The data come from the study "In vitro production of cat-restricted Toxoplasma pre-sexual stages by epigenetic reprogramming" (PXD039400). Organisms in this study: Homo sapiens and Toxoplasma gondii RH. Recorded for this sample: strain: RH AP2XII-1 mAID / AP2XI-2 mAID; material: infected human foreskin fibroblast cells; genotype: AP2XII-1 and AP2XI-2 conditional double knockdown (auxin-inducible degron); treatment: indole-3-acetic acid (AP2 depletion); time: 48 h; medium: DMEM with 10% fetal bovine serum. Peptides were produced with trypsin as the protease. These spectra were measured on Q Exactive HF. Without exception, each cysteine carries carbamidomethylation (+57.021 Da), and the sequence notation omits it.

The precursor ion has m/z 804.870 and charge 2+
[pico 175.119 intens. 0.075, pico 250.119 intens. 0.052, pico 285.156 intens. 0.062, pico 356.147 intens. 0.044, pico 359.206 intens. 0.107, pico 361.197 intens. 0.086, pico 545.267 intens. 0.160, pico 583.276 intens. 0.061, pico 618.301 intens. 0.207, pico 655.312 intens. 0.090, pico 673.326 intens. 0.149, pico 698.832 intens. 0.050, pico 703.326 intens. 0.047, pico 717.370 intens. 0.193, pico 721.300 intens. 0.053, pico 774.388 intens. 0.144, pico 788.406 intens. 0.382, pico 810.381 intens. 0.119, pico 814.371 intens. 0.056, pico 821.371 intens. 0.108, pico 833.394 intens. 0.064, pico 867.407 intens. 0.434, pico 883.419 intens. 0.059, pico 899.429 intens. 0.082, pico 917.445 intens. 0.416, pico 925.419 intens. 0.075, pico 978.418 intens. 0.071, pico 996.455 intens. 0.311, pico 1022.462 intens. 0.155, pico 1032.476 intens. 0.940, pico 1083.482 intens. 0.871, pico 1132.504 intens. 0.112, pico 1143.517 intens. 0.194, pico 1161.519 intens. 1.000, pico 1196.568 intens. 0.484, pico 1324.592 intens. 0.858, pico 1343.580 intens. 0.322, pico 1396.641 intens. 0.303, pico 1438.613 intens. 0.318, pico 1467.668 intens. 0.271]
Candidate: AVNYEDEAVQEWR
Conf.: 0.99
Modified residues: none
Molecular formula: C70H101N19O25
Explained intensity: 49%
Cleavages seen: 10 of 12
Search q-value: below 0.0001
Species: Toxoplasma gondii
Observed mass: 1607.725 Da
Marked peaks:
[pico 175.119 intens. 0.075 <y1>, pico 250.119 intens. 0.052 <unassigned>, pico 285.156 intens. 0.062 <b3>, pico 356.147 intens. 0.044 <unassigned>, pico 359.206 intens. 0.107 <unassigned>, pico 361.197 intens. 0.086 <y2>, pico 545.267 intens. 0.160 <unassigned>, pico 583.276 intens. 0.061 <unassigned>, pico 618.301 intens. 0.207 <y4>, pico 655.312 intens. 0.090 <unassigned>, pico 673.326 intens. 0.149 <unassigned>, pico 698.832 intens. 0.050 <unassigned>, pico 703.326 intens. 0.047 <unassigned>, pico 717.370 intens. 0.193 <y5>, pico 721.300 intens. 0.053 <unassigned>, pico 774.388 intens. 0.144 <unassigned>, pico 788.406 intens. 0.382 <y6>, pico 810.381 intens. 0.119 <unassigned>, pico 814.371 intens. 0.056 <unassigned>, pico 821.371 intens. 0.108 <unassigned>, pico 833.394 intens. 0.064 <unassigned>, pico 867.407 intens. 0.434 <unassigned>, pico 883.419 intens. 0.059 <unassigned>, pico 899.429 intens. 0.082 <unassigned>, pico 917.445 intens. 0.416 <y7>, pico 925.419 intens. 0.075 <unassigned>, pico 978.418 intens. 0.071 <unassigned>, pico 996.455 intens. 0.311 <unassigned>, pico 1022.462 intens. 0.155 <unassigned>, pico 1032.476 intens. 0.940 <y8>, pico 1083.482 intens. 0.871 <unassigned>, pico 1132.504 intens. 0.112 <unassigned>, pico 1143.517 intens. 0.194 <y9-H2O>, pico 1161.519 intens. 1.000 <y9>, pico 1196.568 intens. 0.484 <unassigned>, pico 1324.592 intens. 0.858 <y10>, pico 1343.580 intens. 0.322 <unassigned>, pico 1396.641 intens. 0.303 <unassigned>, pico 1438.613 intens. 0.318 <y11>, pico 1467.668 intens. 0.271 <unassigned>]